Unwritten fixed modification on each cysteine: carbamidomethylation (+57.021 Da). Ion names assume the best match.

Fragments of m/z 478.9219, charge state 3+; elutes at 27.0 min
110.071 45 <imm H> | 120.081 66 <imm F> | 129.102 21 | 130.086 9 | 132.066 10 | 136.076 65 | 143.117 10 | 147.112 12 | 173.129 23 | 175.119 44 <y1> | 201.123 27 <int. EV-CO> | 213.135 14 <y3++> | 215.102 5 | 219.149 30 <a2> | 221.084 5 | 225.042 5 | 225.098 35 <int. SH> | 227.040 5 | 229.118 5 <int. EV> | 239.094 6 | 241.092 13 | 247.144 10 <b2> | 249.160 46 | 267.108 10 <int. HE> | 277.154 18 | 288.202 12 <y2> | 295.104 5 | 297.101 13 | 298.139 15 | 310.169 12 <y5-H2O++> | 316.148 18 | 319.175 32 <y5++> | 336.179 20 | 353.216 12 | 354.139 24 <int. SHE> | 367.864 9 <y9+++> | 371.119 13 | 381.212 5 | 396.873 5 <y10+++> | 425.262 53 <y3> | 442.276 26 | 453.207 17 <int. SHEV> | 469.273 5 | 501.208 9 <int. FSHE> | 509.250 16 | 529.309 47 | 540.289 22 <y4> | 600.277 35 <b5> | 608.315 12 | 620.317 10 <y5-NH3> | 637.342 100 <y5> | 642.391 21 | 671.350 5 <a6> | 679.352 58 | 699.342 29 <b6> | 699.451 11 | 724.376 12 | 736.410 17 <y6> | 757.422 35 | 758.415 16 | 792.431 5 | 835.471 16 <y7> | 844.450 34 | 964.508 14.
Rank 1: VFSHEVVPDHLR
Chance of being right: 99%
Runners-up: -
Precursor mass error: +1.6 ppm; Bonds covered: 9 of 11; Protein match: Mediator of RNA polymerase II transcription subunit 8 (MED8, Q96G25); Measured neutral mass: 1433.744 Da; Stretches of unproven order: V1-F2, H4-E5

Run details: Sample organism: Homo sapiens. Recorded for this sample: run type: fraction series; strain: MHCC97H; material: cells; health: hepatocellular carcinoma; method: Q Exactive, data-dependent LC-MS/MS. Fragmentation: HCD.